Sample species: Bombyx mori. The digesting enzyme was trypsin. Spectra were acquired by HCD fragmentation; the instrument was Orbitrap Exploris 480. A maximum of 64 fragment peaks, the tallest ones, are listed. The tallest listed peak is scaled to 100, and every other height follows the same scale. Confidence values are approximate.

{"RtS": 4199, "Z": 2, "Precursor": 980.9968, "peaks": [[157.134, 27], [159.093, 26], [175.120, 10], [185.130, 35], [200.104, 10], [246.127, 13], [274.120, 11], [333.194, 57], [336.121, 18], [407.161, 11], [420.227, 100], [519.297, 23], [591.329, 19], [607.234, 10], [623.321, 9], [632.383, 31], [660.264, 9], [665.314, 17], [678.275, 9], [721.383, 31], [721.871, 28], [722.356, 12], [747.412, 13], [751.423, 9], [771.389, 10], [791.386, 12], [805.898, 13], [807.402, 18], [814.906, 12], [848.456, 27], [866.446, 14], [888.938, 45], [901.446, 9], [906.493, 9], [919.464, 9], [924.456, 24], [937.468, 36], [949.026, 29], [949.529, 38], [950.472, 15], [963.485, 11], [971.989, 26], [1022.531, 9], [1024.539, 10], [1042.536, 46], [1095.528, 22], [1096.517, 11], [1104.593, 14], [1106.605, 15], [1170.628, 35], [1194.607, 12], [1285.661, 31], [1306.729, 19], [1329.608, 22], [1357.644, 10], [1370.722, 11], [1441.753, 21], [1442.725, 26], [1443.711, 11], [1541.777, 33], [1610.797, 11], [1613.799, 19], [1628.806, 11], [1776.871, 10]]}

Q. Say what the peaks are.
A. 333.19 -> y2 +WK, 420.23 -> y3 +S, 519.30 -> y4 +V, 632.38 -> y5 +L, 747.41 -> y6 +D, 848.46 -> y7 +T, 1042.54 -> y8 +H(+57.02), 1170.63 -> y9 +K, 1285.66 -> y10 +D, 1441.75 -> y12 +GV, 721.38 -> y12²⁺, 1613.80 -> y14 +GD, 807.40 -> y14²⁺, 1776.87 -> y15 +Y, 888.94 -> y15²⁺, 924.46 -> y16²⁺ +A, 185.13 -> b2 +IA, 919.46 -> b9, 1329.61 -> b12 +H(+57.02)TD, 665.31 -> b12²⁺, 1541.78 -> b14 +LV, 771.39 -> b14²⁺, 1628.81 -> b15 +S, 814.91 -> b15²⁺, 1024.54 -> y8-H2O, 901.45 -> b9-H2O, 1095.53 -> b10-H2O, 1096.52 -> b10-NH3, 1610.80 -> b15-H2O, 805.90 -> b15-H2O²⁺, 157.13 -> a2, 971.99 -> parent-H2O²⁺, 246.13 -> internal SW-CO, 274.12 -> internal SW, 336.12 -> internal YGD, 407.16 -> internal AYGD, 159.09 -> immonium W

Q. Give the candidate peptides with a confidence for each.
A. IAYGDGVDKH(+57.02)TDLVSWK [high, 90%]